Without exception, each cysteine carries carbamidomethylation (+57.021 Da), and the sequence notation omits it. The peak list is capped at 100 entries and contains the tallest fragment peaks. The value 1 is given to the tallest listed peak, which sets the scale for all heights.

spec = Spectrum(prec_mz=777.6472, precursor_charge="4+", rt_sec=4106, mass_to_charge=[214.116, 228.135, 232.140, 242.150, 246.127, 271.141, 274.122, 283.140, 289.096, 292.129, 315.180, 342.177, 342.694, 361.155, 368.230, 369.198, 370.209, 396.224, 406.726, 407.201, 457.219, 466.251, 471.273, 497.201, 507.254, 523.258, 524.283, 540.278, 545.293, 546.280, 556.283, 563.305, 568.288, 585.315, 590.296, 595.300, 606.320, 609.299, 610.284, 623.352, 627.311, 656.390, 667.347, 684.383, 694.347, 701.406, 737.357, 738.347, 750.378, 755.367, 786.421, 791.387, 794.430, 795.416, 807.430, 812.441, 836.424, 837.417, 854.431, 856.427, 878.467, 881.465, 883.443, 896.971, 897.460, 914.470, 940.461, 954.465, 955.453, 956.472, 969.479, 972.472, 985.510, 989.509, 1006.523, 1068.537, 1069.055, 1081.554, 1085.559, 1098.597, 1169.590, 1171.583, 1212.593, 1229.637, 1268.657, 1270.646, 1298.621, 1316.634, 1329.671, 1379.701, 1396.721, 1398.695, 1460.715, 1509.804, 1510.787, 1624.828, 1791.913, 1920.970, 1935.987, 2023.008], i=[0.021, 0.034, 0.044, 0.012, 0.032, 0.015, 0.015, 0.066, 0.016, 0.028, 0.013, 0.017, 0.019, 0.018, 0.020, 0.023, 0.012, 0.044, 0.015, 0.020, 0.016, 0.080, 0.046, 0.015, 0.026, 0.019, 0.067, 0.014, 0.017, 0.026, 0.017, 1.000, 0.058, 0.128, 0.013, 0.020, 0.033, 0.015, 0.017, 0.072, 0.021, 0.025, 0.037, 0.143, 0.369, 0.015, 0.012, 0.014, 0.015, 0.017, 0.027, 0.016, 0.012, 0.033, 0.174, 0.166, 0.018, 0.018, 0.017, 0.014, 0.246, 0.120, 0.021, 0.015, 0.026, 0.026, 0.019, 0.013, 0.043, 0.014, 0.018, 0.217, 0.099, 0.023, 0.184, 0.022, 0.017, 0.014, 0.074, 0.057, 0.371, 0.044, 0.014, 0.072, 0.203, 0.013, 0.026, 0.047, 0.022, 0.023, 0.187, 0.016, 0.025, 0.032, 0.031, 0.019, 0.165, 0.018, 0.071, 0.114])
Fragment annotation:
232.14  y2
369.20  y3
466.25  y4
563.31  y5
694.35  y6
807.43  y7
878.47  y8
1006.52  y9
1169.59  y10
1268.66  y11
1396.72  y12
1509.80  y13
1791.91  y16
1935.99  y18
2023.01  y19
1212.59  y22²⁺
315.18  b2
471.27  b4
585.32  b5
684.38  b6
342.69  b6²⁺
812.44  b7
406.73  b7²⁺
972.47  b8
1085.56  b9
1316.63  b12
856.43  b16²⁺
546.28  y5-NH3
989.51  y9-NH3
1379.70  y12-NH3
568.29  b5-NH3
667.35  b6-NH3
794.43  b7-H2O
795.42  b7-NH3
954.47  b8-H2O
955.45  b8-NH3
1298.62  b12-H2O
791.39  b15-NH3²⁺
1920.97  b18-H2O
656.39  a6
228.14  int VQ
242.15  int LQ
246.13  int CL-CO
271.14  int GVN
274.12  int CL
283.14  int PAN
289.10  int QC
292.13  int YQ
342.18  int NVQ
361.16  int CLS
370.21  int GVNV
396.22  int PANL
457.22  int WGVN
524.28  int PANLQ
623.35  int PANLQV
Candidate peptides:
#1 KWGVNVQCLSGSPANLQVYQAIMPPHGR	high
Mods: only the fixed ones
Molecular formula: C137H215N41O38S2
Share of listed intensity explained: 81%
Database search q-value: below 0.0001
Species: Sordaria macrospora
Observed mass: 3106.560 Da
Stretches of unproven order: K1-W2, G3-V4, G11-S12, P13-N15, G27-R28

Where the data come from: Sample from Sordaria macrospora. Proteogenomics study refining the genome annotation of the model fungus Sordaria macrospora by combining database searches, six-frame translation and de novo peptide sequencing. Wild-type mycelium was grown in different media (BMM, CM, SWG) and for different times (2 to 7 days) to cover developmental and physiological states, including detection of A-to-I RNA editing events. Experimental condition: strain: R19027 (wild type); genotype: wild type; genome: PRJNA391581; material: mycelium; time: 7 days; medium: BMM liquid medium; method: trypsin digestion, pH 8. Proteolysis was carried out with trypsin.